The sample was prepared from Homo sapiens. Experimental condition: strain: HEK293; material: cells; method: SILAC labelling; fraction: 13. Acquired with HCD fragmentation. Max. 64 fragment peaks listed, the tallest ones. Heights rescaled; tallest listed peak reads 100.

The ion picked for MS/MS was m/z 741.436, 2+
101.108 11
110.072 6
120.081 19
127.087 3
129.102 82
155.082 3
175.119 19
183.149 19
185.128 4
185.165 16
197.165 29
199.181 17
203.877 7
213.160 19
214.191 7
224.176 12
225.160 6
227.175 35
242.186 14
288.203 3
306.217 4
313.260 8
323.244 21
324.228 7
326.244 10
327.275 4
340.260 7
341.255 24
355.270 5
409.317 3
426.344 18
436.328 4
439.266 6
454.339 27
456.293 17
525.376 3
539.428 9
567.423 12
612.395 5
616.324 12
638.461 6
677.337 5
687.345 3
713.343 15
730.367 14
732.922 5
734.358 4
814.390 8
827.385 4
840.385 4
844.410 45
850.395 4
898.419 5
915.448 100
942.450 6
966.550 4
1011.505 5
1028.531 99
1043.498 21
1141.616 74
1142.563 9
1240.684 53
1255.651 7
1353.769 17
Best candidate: KLVILANNC(cam)PALR
Match probability: 99%
Modifications: carbamidomethylation on C9; Formula: C65H116N20O17S; Matched intensity: 74%; Cleavages seen: 11 of 12; Species: Homo sapiens; Neutral mass: 1480.857 Da; Residues whose order the peaks leave open: P10-A11
Identified fragments:
m/z 175.119: y1
m/z 288.203: y2
m/z 456.293: y4
m/z 616.324: y5
m/z 730.367: y6
m/z 844.410: y7
m/z 915.448: y8
m/z 1028.531: y9
m/z 1141.616: y10
m/z 1240.684: y11
m/z 1353.769: y12
m/z 242.186: b2
m/z 341.255: b3
m/z 454.339: b4
m/z 567.423: b5
m/z 638.461: b6
m/z 439.266: y4-NH3
m/z 713.343: y6-NH3
m/z 827.385: y7-NH3
m/z 898.419: y8-NH3
m/z 1011.505: y9-NH3
m/z 224.176: b2-H2O
m/z 225.160: b2-NH3
m/z 323.244: b3-H2O
m/z 324.228: b3-NH3
m/z 436.328: b4-H2O
m/z 101.108: a1
m/z 214.191: a2
m/z 313.260: a3
m/z 426.344: a4
m/z 539.428: a5
m/z 732.922: precursor-NH3 2+
m/z 185.128: int. LA
m/z 185.165: int. LV-CO
m/z 199.181: int. IL-CO
m/z 213.160: int. LV
m/z 227.175: int. IL
m/z 326.244: int. LVI